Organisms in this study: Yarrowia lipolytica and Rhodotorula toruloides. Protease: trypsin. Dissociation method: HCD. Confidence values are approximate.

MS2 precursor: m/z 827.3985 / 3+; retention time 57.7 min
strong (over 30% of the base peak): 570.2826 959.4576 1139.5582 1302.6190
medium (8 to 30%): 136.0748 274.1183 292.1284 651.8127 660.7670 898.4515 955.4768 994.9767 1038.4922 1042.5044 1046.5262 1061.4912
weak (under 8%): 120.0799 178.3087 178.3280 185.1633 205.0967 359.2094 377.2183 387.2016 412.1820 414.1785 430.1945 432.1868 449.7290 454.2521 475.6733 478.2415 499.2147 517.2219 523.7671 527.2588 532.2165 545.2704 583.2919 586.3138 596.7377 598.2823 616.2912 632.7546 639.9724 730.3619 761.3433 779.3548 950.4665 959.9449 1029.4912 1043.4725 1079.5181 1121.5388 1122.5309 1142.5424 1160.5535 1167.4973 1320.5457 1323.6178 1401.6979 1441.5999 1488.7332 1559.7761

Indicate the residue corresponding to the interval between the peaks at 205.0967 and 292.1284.
Gap: 87.0317 | Match: serine (S) | Residue mass: 87.0320

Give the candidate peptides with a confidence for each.
FGSISAPSSSASVYPSGPAFEAHAR
Probability: 0.99

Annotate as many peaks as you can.
120.0799 imm F | 136.0748 imm Y | 205.0967 b2 | 274.1183 b3-H2O | 292.1284 b3 | 387.2016 b4-H2O | 430.1945 int. PSSSA | 449.7290 y8(2+) | 454.2521 y4 | 478.2415 y9(2+) | 517.2219 int. PSSSAS | 545.2704 b6-H2O | 570.2826 y11(2+) | 583.2919 y5 | 651.8127 y12(2+) | 730.3619 y6 | 898.4515 y8 | 955.4768 y9 | 959.4576 y19(2+) | 994.9767 y20(2+) | 1029.4912 y21-H2O(2+) | 1038.4922 y21(2+) | 1042.5044 y10 | 1061.4912 b12-H2O | 1121.5388 y11-H2O | 1122.5309 y11-NH3 | 1139.5582 y11 | 1160.5535 b13-H2O | 1302.6190 y12 | 1323.6178 b14-H2O | 1401.6979 y13 | 1488.7332 y14

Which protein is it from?
RHTO0S05e09098g1_1 (RHTO0S_05e09098g, A0A061AZY0, Rhodotorula toruloides), residues 25 to 49; the same sequence is also encoded elsewhere (other genes: 2).

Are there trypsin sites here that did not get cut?
Missed cleavages: none.